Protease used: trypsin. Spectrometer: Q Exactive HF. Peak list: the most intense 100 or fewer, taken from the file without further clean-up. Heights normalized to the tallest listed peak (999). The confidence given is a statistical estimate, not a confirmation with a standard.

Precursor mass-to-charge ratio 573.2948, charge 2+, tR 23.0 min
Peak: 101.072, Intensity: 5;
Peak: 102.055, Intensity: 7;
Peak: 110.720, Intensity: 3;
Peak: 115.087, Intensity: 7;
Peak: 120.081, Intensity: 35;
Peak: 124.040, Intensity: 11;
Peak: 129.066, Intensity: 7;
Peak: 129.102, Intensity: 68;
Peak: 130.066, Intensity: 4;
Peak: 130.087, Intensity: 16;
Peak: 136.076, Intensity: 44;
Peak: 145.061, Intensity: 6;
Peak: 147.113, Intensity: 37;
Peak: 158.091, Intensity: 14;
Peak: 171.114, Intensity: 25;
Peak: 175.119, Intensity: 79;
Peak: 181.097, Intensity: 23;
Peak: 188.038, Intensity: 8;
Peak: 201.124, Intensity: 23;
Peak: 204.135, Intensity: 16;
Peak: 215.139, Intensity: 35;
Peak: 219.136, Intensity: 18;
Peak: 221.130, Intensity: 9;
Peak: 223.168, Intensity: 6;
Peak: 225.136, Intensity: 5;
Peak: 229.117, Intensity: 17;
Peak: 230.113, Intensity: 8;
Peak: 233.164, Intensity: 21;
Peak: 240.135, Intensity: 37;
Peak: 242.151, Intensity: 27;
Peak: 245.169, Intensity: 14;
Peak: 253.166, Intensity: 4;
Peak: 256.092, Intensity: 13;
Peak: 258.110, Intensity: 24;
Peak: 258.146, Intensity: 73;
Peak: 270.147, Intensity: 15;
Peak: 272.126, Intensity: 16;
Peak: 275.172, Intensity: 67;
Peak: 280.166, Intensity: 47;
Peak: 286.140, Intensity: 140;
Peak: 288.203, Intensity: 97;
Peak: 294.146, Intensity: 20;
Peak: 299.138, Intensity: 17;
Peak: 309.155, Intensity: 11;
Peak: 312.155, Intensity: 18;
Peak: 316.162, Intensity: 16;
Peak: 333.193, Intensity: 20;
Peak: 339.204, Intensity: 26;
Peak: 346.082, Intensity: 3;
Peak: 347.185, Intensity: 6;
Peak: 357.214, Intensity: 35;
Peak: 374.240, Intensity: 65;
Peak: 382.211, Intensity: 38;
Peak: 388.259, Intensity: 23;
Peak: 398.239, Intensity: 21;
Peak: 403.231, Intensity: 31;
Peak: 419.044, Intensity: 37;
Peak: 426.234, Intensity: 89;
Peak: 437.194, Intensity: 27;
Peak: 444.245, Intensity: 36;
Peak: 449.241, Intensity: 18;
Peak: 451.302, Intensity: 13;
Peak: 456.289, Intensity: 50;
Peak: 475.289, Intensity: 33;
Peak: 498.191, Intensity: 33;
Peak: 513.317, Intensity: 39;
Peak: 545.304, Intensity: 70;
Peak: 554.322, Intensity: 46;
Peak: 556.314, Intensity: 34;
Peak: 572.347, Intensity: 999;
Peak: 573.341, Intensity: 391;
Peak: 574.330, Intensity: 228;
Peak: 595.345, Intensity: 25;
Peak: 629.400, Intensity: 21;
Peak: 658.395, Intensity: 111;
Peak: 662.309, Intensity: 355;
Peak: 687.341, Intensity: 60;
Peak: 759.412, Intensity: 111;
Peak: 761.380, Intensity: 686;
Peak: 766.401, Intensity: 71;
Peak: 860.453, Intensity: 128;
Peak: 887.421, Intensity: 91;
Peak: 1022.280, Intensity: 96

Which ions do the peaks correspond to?
m/z 175.119: y1 +R
m/z 288.203: y2 +L
m/z 403.231: y3 +D
m/z 662.309: y6 +GSD
m/z 761.380: y7 +V
m/z 860.453: y8 +V
m/z 286.140: b3 +GDL
m/z 158.091: y1-NH3
m/z 294.146: y5-H2O^2
m/z 145.061: a2
m/z 258.146: a3
m/z 201.124: DL-CO internal
m/z 229.117: DL internal

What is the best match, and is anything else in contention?
GDLVVGSDDLR (very high)

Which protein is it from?
Mini-eyespot (MIN1, Q6SR86), residues 76 to 86.

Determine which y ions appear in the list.
y1, y2, y3, y6, y7 and y8.